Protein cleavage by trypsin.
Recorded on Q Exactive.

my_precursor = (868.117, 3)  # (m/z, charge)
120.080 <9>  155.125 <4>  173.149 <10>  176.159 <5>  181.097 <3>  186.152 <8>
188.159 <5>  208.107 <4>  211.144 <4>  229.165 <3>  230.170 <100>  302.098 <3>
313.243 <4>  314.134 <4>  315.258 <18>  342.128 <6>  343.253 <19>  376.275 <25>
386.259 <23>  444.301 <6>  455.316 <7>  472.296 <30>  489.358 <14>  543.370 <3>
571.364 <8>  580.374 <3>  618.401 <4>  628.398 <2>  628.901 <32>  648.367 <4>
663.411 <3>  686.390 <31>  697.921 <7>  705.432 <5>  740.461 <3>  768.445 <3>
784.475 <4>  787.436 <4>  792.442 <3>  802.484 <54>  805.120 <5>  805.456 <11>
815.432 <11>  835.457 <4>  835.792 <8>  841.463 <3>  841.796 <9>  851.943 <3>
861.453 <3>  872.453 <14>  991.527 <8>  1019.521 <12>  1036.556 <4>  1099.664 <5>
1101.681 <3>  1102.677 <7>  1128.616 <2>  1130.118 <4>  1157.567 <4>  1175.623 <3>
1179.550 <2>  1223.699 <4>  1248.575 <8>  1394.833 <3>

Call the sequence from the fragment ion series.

Precursor m/z = 868.117, charge = 3+, neutral mass = 2601.329 Da.

y series, C-terminal end first, starting from the mass of water plus a proton (19.018):
y1 376.275: +357.257 = K(+229.16)
y2 489.358: +113.083 = L/I
y3 618.401: +129.043 = E
y4 705.432: +87.031 = S
y5 802.484: +97.052 = P
Last y -> MH+ (whole peptide): 1799.85 = a stretch that the mass alone does not identify

b ladder, starting at 1.007 for a proton, read from the N-terminus:
b1 343.253: +342.246 = L/I with the terminal +229.16
b2 472.296: +129.043 = E
b3 571.364: +99.068 = V
b4 686.390: +115.026 = D
b5 815.432: +129.042 = E
b6 872.453: +57.021 = G
b7 1019.521: +147.068 = F
b8 1179.550: +160.029 = C(+57.02)

Given the precursor mass, the b ion at 1179.550 and the y ion at 802.484 break bonds that are 621.31 apart: a stretch that the mass alone does not identify

These singly charged ions give only part of the sequence: [TMT6plex]-LEVDEGFC[Carbamidomethyl](621.31 Da)PSELK[TMT6plex]. Any L could be I.

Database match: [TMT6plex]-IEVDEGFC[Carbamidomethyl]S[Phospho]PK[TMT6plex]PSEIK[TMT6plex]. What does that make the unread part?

S[Phospho]PK[TMT6plex] accounts for the 621.31 gap (calc. 621.309).
The whole peptide comes to 2601.337 Da, against 2601.329 measured.

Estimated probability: 0.99
Matched peaks:
mz,ion
120.080,immonium F
230.170,intact tag
302.098,int. DEG
314.134,int. PSE
315.258,a1
343.253,b1
376.275,y1
444.301,a2
455.316,int. PK[TMT6plex]
472.296,b2
489.358,y2
543.370,a3
571.364,b3
580.374,y6++
618.401,y3
628.901,y7++
663.411,y8-H3PO4++
686.390,b4
705.432,y4
768.445,int. PK[TMT6plex]PSE
784.475,y5-H2O
787.436,a5
802.484,y5
815.432,b5
835.457,parent-H3PO4+++
835.792,parent-H3PO4+++ isotope
851.943,b11-H3PO4++
872.453,b6
991.527,a7
1019.521,b7
1179.550,b8
1248.575,b9-H3PO4